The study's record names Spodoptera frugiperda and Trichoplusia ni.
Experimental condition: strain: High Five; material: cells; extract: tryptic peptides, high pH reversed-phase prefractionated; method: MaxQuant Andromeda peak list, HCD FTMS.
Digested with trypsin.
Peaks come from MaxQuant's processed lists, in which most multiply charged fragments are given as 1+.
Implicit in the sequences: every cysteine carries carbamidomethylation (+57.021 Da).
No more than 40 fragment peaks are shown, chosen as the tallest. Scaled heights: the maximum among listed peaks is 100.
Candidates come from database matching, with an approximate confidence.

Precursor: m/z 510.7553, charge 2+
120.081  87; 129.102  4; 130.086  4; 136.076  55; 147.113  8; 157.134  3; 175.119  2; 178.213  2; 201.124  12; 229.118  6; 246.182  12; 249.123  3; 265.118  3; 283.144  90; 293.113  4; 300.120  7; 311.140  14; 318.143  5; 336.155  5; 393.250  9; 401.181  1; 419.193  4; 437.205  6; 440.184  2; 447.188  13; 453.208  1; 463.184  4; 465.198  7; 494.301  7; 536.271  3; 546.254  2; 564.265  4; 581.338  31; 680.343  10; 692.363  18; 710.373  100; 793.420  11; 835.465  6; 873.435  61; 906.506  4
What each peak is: 147.113 y1 +K; 246.182 y2 +V; 393.250 y3 +F; 494.301 y4 +T; 710.373 y6 +ES; 873.435 y7 +Y; 311.140 b2 +FY; 440.184 b3 +E; 129.102 y1-18; 130.086 y1-17; 692.363 y6-18; 283.144 a2; 249.123 internal TF; 265.118 internal YE-28; 293.113 internal YE; 318.143 internal STF-18; 336.155 internal STF; 465.198 internal ESTF; 120.081 imm(F); 136.076 imm(Y)
Ranked matches:
1. FYESTFVK - 0.99
Modified residues: none; Monoisotopic mass: 1019.4964 Da; Precursor error: -0.3 ppm; Bond coverage: 7 of 7; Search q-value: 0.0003; From protein: Acyl-coenzyme A oxidase (LOC113508797, A0A7E5X5H0); Protein positions: 142-149; Organism: Trichoplusia ni; Measured neutral mass: 1019.496 Da